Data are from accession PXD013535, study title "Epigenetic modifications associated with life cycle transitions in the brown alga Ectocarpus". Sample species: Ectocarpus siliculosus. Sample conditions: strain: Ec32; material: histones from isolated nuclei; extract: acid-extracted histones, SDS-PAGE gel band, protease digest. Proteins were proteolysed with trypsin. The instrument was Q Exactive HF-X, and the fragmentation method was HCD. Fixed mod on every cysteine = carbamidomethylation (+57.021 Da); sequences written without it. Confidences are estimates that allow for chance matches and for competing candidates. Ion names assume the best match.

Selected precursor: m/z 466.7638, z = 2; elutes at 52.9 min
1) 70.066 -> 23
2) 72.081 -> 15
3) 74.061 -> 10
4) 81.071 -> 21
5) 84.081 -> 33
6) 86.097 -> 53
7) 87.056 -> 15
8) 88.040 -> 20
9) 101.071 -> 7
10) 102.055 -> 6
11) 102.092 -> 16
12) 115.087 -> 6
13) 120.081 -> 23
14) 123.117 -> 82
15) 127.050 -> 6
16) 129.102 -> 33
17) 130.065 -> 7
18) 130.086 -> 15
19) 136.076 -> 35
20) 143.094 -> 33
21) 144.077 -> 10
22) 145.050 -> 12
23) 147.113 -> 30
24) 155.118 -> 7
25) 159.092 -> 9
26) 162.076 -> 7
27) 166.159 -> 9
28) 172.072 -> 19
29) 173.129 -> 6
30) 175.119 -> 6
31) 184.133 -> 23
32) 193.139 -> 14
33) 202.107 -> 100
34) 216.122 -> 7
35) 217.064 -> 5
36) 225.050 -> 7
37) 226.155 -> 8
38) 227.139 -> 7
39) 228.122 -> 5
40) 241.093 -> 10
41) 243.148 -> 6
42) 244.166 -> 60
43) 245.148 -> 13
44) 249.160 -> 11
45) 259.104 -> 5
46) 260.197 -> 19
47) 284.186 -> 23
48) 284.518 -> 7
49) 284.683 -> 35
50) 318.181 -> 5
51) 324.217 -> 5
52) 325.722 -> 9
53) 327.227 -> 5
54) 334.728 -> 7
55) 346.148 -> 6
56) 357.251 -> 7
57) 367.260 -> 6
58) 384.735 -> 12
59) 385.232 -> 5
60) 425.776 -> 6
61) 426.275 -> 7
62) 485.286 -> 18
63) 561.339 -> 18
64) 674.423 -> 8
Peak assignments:
mz,ion
70.066,P immonium
84.081,K-17 immonium
86.097,L/I immonium
87.056,a1
120.081,F immonium
129.102,y1-18
130.086,y1-17
144.077,a2
147.113,y1
172.072,b2
226.155,y2-18
227.139,y2-17
241.093,b3-18
244.166,y2
259.104,b3
318.181,LGF internal
357.251,y3
561.339,y5
674.423,y6
Peptide: NGSLGFLPK
Posterior probability: 99%
Other contenders: none
PTMs: none | Chemical formula: C43H69N11O12 | Theoretical neutral mass: 931.5127 Da | Bonds covered: 6 of 8 | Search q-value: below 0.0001 | Protein's organism: Ectocarpus siliculosus | Order not shown by the fragments: N1-G2, G5-F6